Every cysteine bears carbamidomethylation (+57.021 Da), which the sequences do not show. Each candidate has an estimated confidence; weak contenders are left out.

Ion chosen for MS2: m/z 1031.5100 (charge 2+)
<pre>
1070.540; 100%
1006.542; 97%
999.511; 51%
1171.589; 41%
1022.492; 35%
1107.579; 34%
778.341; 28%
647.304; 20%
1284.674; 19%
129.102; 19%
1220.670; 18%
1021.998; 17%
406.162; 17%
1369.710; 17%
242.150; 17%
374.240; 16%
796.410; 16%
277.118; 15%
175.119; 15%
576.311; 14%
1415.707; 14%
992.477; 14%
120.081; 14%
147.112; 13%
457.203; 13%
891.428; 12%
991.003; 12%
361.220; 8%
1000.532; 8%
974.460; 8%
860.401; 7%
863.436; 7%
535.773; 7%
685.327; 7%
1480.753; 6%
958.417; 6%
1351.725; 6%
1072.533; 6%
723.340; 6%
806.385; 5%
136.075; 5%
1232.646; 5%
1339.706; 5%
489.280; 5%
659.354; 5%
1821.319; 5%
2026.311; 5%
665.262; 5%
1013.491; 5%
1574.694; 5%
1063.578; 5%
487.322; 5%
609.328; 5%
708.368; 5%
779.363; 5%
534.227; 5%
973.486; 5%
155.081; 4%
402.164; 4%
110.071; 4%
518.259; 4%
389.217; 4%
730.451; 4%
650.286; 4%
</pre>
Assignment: GAIFEEMLTPLHM(ox)SQSVR
Assignment confidence: almost certain
Monoisotopic mass: 2061.0023 Da | Intensity explained: 70% | Backbone bonds with an ion: 14 of 17 | Organism: Homo sapiens
Peak labels: 1070.540 = y9; 1006.542 = y9-CH4SO; 999.511 = parent-CH4SO++; 1171.589 = y10; 1022.492 = parent-H2O++; 778.341 = b7; 647.304 = b6; 1284.674 = y11; 1220.670 = y11-CH4SO; 406.162 = int FEE; 242.150 = b3; 796.410 = y7-CH4SO; 277.118 = int FE; 175.119 = y1; 576.311 = y5; 1415.707 = y12; 992.477 = b9; 120.081 = imm. F; 891.428 = b8; 361.220 = y3; 974.460 = b9-H2O; 860.401 = y7; 863.436 = a8; 535.773 = y9++; 1480.753 = y13-CH4SO; 723.340 = y6; 489.280 = y4; 708.368 = y12++; 973.486 = y8; 110.071 = imm. H; 518.259 = b5; 389.217 = b4

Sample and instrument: The sample was prepared from Homo sapiens. The proteins had been digested by trypsin. How were the ions fragmented? By HCD.